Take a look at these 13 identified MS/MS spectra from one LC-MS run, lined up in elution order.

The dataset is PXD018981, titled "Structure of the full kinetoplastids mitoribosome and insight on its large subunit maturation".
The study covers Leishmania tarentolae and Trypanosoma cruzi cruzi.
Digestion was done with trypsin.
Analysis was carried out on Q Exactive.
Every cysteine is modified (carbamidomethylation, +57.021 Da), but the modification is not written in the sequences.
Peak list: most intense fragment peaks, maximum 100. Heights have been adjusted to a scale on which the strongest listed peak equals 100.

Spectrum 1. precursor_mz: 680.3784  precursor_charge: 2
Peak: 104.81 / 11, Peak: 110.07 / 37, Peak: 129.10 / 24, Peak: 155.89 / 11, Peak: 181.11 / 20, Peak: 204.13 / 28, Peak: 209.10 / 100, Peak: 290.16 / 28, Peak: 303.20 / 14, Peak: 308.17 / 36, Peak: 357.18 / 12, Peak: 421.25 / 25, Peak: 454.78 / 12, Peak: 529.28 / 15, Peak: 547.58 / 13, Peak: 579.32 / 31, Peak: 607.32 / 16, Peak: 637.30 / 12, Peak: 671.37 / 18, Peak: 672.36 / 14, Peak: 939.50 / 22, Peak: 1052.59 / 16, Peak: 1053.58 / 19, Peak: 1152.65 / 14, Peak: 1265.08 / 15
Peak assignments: y2 +GK at 204.13; y3 +V at 303.20; y8 at 939.50; y9 +L at 1052.59; b2 +HA at 209.10; b3 +V at 308.17; b4 +L at 421.25; b6 +HN at 672.36; b9²⁺ +QEK at 529.28; b11²⁺ +VG at 607.32; y1-H2O at 129.10; b3-H2O at 290.16; a2 at 181.11; p-H2O²⁺ at 671.37; immonium H at 110.07; y9 M+1 at 1053.58
Assignment: HAVLHNQEKVGK [99%]
Observed mass: 1358.742 Da

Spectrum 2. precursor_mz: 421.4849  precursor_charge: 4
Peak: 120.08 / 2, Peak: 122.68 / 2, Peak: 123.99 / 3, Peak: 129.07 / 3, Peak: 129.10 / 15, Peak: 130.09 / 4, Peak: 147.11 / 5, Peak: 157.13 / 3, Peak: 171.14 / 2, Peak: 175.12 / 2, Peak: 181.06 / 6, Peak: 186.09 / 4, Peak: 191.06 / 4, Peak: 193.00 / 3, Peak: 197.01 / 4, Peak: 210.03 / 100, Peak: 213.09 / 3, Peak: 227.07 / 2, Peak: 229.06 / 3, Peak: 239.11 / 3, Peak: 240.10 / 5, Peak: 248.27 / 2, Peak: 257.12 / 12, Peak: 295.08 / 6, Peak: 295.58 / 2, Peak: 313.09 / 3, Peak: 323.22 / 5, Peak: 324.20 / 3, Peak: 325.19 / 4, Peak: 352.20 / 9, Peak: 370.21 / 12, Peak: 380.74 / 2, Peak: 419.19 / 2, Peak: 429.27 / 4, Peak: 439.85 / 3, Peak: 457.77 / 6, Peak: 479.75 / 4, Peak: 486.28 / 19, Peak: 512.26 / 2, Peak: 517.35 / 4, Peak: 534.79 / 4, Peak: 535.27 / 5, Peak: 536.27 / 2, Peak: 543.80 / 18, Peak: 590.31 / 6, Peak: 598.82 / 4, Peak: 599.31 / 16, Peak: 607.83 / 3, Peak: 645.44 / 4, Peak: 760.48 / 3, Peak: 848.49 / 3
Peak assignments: y1 +K at 147.11; y4 +RTL at 517.35; y5 +K at 645.44; y5²⁺ at 323.22; y6 +D at 760.48; y6²⁺ at 380.74; y7²⁺ +P at 429.27; y8²⁺ +G at 457.77; y9²⁺ +G at 486.28; y10²⁺ +D at 543.80; y11²⁺ +Q at 607.83; b2 +QG at 186.09; b3 +A at 257.12; b4 +L at 370.21; y1-H2O at 129.10; y1-NH3 at 130.09; y10-H2O²⁺ at 534.79; y11-H2O²⁺ at 598.82; y11-NH3²⁺ at 599.31; b3-H2O at 239.11; b3-NH3 at 240.10; b4-H2O at 352.20; internal-GA at 129.07; internal-PD at 213.09
Assignment: QGALVQDGGPDKRTLK [99%]
Observed mass: 1681.910 Da

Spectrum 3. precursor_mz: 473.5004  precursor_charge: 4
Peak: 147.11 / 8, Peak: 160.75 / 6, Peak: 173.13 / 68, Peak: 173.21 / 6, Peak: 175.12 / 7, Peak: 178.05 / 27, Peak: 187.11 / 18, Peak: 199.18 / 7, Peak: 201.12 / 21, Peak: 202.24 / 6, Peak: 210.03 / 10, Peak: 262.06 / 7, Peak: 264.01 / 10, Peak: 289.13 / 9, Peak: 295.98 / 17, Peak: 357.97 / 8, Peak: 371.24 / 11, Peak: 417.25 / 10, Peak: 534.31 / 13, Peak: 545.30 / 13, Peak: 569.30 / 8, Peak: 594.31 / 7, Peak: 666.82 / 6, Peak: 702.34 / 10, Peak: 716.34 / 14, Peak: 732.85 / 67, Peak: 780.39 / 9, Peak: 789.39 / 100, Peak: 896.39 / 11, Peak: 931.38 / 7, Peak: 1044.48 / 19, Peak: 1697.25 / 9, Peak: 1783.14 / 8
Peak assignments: y1 +K at 147.11; y4 +CKV at 534.31; y7 +CSD at 896.39; y12²⁺ at 732.85; y13²⁺ +L at 789.39; b2 +LS at 201.12; y13-H2O²⁺ at 780.39; a2 at 173.13; internal-CK at 289.13; internal-LTR at 371.24
Assignment: LSILTRPVDCSDCKVK [90%]
Observed mass: 1889.972 Da

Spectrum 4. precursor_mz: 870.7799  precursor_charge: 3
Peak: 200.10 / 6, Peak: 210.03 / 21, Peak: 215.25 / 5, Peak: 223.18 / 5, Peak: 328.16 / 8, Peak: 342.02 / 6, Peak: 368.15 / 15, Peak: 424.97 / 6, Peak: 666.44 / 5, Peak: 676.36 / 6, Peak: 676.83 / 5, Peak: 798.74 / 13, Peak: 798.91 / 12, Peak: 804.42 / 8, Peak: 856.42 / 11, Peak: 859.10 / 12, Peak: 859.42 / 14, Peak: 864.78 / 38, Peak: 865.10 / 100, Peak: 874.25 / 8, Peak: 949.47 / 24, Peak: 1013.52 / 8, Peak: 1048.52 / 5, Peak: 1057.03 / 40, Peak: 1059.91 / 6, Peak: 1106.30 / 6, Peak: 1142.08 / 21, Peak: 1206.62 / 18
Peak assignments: y13²⁺ at 798.91; y14²⁺ +D at 856.42; y15²⁺ +W at 949.47; y16²⁺ +K at 1013.52; y17²⁺ +S at 1057.03; y19²⁺ +GI at 1142.08; y20³⁺ +Q at 804.42; b2 +QA at 200.10; b3 +Q at 328.16; y17-NH3²⁺ at 1048.52; b4-NH3 at 368.15; p-H2O³⁺ at 864.78; p-NH3³⁺ at 865.10
Assignment: QAQGISKWDQSQSHRPLPYVER [90%]
Observed mass: 2609.318 Da

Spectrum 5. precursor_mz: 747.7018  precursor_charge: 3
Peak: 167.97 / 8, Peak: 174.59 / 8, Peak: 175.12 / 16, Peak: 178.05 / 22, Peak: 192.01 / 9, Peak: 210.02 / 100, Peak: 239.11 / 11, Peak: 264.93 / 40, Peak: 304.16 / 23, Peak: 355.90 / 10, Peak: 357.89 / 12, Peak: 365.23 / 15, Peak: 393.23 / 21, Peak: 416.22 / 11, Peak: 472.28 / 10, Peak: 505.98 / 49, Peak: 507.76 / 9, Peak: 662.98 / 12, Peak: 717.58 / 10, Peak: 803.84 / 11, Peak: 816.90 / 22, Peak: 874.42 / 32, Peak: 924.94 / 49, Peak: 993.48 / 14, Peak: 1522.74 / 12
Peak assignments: y1 +R at 175.12; y2 +E at 304.16; y6²⁺ at 416.22; y13²⁺ at 816.90; y14²⁺ +D at 874.42; y15²⁺ +T at 924.94; b4 at 393.23; a4 at 365.23
Assignment: VGVHTDKSAEAWEEIREER [90%]
Observed mass: 2240.084 Da

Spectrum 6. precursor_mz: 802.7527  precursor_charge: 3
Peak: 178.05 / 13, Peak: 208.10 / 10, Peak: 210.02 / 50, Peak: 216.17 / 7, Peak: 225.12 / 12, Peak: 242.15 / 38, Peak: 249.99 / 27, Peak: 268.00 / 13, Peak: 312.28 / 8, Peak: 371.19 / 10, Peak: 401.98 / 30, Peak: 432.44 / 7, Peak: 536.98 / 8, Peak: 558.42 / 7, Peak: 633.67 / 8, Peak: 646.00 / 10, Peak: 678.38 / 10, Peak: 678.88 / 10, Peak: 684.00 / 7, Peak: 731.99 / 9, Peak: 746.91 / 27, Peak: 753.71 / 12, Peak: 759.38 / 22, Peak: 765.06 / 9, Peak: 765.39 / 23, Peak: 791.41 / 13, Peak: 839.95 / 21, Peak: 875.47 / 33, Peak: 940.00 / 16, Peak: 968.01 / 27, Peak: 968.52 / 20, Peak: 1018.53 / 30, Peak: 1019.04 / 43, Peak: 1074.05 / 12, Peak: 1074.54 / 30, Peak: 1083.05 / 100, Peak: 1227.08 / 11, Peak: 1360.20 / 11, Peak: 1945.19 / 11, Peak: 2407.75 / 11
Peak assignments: y7 at 875.47; y11²⁺ at 678.38; y12²⁺ +H at 746.91; y13²⁺ +W at 839.95; y16²⁺ +GQA at 968.01; y17²⁺ +T at 1018.53; y18²⁺ +E at 1083.05; y19³⁺ +Q at 765.06; b2 +LQ at 242.15; b3 +E at 371.19; y18-H2O²⁺ at 1074.05; y18-NH3²⁺ at 1074.54; b2-NH3 at 225.12; y11²⁺ M+1 at 678.88; y19³⁺ M+1 at 765.39; y17²⁺ M+1 at 1019.04
Assignment: LQETGQAWHRPINKEAVSRW [90%]
Observed mass: 2405.236 Da

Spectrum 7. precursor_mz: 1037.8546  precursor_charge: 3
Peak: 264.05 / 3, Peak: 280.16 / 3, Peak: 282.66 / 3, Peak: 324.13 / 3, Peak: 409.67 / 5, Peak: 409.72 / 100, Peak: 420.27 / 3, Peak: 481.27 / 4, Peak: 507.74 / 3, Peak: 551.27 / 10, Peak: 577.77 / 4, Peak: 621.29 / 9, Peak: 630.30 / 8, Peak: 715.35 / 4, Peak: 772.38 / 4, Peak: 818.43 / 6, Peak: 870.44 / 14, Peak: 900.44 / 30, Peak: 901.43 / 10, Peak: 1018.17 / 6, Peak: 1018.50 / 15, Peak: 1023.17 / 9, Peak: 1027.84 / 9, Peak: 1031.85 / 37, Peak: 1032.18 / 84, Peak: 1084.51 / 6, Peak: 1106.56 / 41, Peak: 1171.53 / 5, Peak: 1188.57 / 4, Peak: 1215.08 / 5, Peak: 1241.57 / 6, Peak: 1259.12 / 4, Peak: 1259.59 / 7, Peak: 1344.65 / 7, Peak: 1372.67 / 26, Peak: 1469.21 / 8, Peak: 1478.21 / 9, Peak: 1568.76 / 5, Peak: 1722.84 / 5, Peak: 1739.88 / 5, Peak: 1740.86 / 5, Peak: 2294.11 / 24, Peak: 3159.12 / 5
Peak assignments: y4²⁺ at 280.16; y7 +TSA at 818.43; y7²⁺ at 409.72; y11 at 1188.57; y14²⁺ +VAA at 715.35; y16²⁺ +GG at 772.38; y18 +PV at 1739.88; y18²⁺ at 870.44; y24²⁺ at 1106.56; y31²⁺ at 1478.21; b8 at 900.44; b10²⁺ +GG at 507.74; b11²⁺ +S at 551.27; b13 +AS at 1259.59; b13²⁺ at 630.30; b14 +I at 1372.67; b16 +PV at 1568.76; b25 at 2294.11; b31²⁺ at 1469.21; y11-NH3 at 1171.53; y18-NH3 at 1722.84; b11-NH3 at 1084.51; b12-H2O²⁺ at 577.77; b13-H2O at 1241.57; b13-H2O²⁺ at 621.29; p-H2O³⁺ at 1031.85; p-NH3³⁺ at 1032.18; internal-PVGGVA at 481.27
Assignment: RPTLSETDGGSASIPVGGVAASPADTSAPMRR [90%]
Observed mass: 3110.542 Da

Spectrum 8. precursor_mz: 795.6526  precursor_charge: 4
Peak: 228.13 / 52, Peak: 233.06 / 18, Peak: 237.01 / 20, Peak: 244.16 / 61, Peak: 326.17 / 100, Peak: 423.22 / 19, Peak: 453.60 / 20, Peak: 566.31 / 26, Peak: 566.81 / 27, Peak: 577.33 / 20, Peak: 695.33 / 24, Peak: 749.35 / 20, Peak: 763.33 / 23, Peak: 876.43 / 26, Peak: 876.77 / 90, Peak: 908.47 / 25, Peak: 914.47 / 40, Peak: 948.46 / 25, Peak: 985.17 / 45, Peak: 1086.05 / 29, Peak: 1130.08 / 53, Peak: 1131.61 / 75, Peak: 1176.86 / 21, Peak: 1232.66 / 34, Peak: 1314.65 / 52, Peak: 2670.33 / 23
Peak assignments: y2 +PK at 244.16; y10 at 1131.61; y10²⁺ at 566.31; y11 +T at 1232.66; y16²⁺ at 948.46; y18²⁺ +KF at 1086.05; y23³⁺ at 876.43; b2 +NI at 228.13; internal-IPD at 326.17; internal-PDLP at 423.22; y10²⁺ M+1 at 566.81
Assignment: NIPDLPSNASKFPHEYHTPTSRFPTTPK [90%]
Observed mass: 3178.581 Da

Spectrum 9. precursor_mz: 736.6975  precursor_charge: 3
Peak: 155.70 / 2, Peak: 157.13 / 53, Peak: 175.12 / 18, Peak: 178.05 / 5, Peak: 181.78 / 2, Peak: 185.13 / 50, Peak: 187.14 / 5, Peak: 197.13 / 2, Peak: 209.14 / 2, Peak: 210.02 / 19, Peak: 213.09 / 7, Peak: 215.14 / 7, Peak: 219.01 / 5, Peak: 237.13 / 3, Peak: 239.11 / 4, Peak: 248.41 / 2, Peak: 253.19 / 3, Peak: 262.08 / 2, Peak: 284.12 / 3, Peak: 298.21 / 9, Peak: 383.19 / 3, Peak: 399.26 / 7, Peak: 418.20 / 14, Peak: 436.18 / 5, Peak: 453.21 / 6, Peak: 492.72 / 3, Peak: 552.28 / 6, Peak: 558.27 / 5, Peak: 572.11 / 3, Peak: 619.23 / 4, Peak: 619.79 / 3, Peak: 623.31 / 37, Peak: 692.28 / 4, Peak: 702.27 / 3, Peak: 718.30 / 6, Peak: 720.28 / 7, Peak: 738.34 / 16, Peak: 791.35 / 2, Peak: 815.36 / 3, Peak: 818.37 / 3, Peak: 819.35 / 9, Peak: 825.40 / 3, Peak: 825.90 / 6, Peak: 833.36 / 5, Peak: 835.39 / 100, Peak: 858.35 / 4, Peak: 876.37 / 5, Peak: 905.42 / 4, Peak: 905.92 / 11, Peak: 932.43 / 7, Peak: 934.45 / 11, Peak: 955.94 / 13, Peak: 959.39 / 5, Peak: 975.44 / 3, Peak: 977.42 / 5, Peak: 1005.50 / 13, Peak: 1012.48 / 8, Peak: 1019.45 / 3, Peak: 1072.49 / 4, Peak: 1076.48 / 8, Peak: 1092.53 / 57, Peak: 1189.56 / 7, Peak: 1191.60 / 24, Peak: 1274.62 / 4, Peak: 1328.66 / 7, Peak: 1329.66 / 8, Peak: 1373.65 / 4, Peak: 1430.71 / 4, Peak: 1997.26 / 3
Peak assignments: y1 +R at 175.12; y3 +YD at 453.21; y4 +V at 552.28; y5 +A at 623.31; y6 +D at 738.34; y7 +P at 835.39; y7²⁺ at 418.20; y8 +V at 934.45; y9 +A at 1005.50; y10 +S at 1092.53; y11 +V at 1191.60; y12 +H at 1328.66; y15²⁺ +GYT at 825.40; y16²⁺ +C at 905.42; y17²⁺ +T at 955.94; y18²⁺ +L at 1012.48; b2 +AL at 185.13; b3 +L at 298.21; b4 +T at 399.26; b12 at 1274.62; y3-NH3 at 436.18; y7-NH3 at 818.37; a2 at 157.13; internal-LT-CO at 187.14; internal-VP at 197.13; internal-HV-CO at 209.14; internal-PD at 213.09; internal-LT at 215.14; internal-HV at 237.13; internal-TH at 239.11; internal-TC at 262.08; internal-PDA at 284.12; internal-AVPD at 383.19; y15²⁺ M+1 at 825.90; y12 M+1 at 1329.66
Assignment: ALLTCGYTHVSAVPDAVYDR [99%]
Observed mass: 2207.071 Da

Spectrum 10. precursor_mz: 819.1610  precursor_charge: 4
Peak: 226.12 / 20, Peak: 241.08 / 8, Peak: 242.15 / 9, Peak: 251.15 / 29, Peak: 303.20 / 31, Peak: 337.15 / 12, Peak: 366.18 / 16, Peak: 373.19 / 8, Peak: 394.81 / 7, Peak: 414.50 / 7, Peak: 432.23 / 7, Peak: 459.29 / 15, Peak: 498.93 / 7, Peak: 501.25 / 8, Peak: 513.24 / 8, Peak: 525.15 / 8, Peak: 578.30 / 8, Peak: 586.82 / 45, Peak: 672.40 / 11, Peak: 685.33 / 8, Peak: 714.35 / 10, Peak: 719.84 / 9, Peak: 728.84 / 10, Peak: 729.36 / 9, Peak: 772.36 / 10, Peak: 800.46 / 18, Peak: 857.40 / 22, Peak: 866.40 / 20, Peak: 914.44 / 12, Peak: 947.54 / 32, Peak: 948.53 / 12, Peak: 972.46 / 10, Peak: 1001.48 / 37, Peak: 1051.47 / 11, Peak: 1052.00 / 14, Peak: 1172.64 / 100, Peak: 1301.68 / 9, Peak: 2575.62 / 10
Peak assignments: y3 +VGK at 303.20; y5 +GV at 459.29; y7 +NV at 672.40; y8 +Q at 800.46; y11 +PQF at 1172.64; y11²⁺ at 586.82; y12 +E at 1301.68; b2 +LH at 251.15; b3 +D at 366.18; b4 +F at 513.24; b8 at 1001.48; b8²⁺ at 501.25; b12²⁺ at 685.33; b14²⁺ +SS at 772.36; b16²⁺ +ST at 866.40; b13-H2O²⁺ at 719.84; b16-H2O²⁺ at 857.40; internal-PQ at 226.12; internal-LQ at 242.15; internal-PQFQNV at 714.35
Assignment: LHDFSKLCPPSSSSSTLQEPQFQNVGVVGK [99%]
Observed mass: 3272.615 Da

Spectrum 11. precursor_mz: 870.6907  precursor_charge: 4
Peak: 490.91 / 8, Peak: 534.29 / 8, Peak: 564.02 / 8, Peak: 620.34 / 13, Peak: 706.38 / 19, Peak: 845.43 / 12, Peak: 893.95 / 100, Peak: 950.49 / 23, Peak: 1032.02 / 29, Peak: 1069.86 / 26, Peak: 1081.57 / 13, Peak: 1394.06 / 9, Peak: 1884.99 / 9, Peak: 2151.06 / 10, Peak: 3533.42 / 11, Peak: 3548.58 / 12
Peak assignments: y10²⁺ at 620.34; y12²⁺ +TA at 706.38; y14²⁺ +YD at 845.43; y15²⁺ +P at 893.95; y16²⁺ +L at 950.49; y17²⁺ +Y at 1032.02; y18²⁺ +V at 1081.57; y27³⁺ at 1069.86
Assignment: SGKPSDTPEYKQVYLPYDTAPTPLELERER [90%]
Observed mass: 3478.734 Da

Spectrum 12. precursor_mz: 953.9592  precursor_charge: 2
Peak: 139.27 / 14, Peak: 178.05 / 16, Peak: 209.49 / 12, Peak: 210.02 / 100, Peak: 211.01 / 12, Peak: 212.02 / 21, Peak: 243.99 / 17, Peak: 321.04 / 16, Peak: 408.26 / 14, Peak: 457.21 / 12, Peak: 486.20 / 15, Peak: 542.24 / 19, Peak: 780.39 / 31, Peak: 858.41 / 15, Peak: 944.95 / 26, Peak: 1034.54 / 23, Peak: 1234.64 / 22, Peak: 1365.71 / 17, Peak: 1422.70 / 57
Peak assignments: y8 at 1034.54; y10 +SI at 1234.64; y11 +M at 1365.71; y12 +G at 1422.70; y13²⁺ +H at 780.39; b5 at 542.24; b15-NH3²⁺ at 858.41; p-H2O²⁺ at 944.95
Assignment: EAFHGMSIDQVIFQER [90%]
Observed mass: 1905.904 Da

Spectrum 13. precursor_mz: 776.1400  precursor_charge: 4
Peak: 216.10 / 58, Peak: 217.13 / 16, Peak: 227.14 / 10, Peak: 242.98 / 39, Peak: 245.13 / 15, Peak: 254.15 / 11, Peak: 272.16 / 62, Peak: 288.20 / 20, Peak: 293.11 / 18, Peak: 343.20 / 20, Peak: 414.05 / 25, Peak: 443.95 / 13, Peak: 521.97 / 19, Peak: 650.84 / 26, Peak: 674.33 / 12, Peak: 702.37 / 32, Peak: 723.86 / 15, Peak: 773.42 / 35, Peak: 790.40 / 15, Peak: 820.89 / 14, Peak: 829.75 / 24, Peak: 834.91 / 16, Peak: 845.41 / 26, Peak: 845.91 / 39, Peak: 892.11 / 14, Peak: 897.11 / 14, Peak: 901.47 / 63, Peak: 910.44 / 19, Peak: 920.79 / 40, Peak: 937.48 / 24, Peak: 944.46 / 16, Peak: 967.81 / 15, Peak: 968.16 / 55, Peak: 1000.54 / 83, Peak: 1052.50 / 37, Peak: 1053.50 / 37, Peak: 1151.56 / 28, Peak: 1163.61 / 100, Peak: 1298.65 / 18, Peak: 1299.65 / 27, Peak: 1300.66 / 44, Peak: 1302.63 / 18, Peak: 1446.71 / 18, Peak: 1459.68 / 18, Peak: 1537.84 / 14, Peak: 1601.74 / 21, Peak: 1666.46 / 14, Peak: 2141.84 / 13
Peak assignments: y2 +LR at 288.20; y6 at 702.37; y7 +A at 773.42; y8 +Q at 901.47; y9 +V at 1000.54; y10 +Y at 1163.61; y11 +H at 1300.66; y11²⁺ at 650.84; y28³⁺ at 967.81; b3 +SLA at 272.16; b4 +A at 343.20; b3-H2O at 254.15
Assignment: SLAAASDAGMGDRDIATVVHYVQAGEVELR [90%]
Observed mass: 3100.531 Da